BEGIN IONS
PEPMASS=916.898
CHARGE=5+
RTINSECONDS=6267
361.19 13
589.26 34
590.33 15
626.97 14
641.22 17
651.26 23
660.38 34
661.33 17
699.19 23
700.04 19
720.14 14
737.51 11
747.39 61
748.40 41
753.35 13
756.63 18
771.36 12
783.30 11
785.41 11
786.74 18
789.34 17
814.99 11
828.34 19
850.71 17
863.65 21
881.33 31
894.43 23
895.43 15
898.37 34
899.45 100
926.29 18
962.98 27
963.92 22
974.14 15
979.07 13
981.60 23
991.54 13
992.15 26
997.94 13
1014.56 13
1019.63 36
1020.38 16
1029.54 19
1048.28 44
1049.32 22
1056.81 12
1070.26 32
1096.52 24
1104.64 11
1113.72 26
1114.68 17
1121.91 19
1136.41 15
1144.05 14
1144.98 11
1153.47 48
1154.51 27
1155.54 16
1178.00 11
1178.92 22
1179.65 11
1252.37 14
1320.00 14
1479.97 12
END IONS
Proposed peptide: MLVILAFIIVFHIVSTALLFISTIDNAWWVGDSFSADLWR
Probability correct: 99%
Elemental formula: C222H331N49O54S; Monoisotopic mass: 4579.4382 Da; Bonds covered: 18 of 39; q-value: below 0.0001; Protein match: Epithelial membrane protein 2 (Emp2, O88662); Position in protein: 1-40; Species: Mus musculus; Residues whose order the peaks leave open: M1-I9, F11-T16, A17-L18, I21-S22, D25-W29, D37-L38, W39-R40
Fragment ions: 361.19 y2; 589.26 y4; 590.33 y4 isotope; 626.97 y11++; 660.38 y5; 661.33 y5 isotope; 747.39 y6; 894.43 y7; 895.43 y7 isotope; 899.45 b16++; 962.98 y16++; 981.60 y8; 991.54 b18++; 1014.56 b9; 1019.63 y17++; 1048.28 b19++; 1070.26 y18++; 1096.52 y9; 1113.72 b10; 1114.68 b10 isotope; 1121.91 b20++; 1153.47 y10; 1154.51 y10 isotope; 1320.00 b24-H2O++

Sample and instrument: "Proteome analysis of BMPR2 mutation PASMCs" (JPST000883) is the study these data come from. Species: Mus musculus. Proteolysis was carried out with trypsin. Mass spectrometer used: Orbitrap Fusion ETD. Fragment tolerance: 0.5 m/z.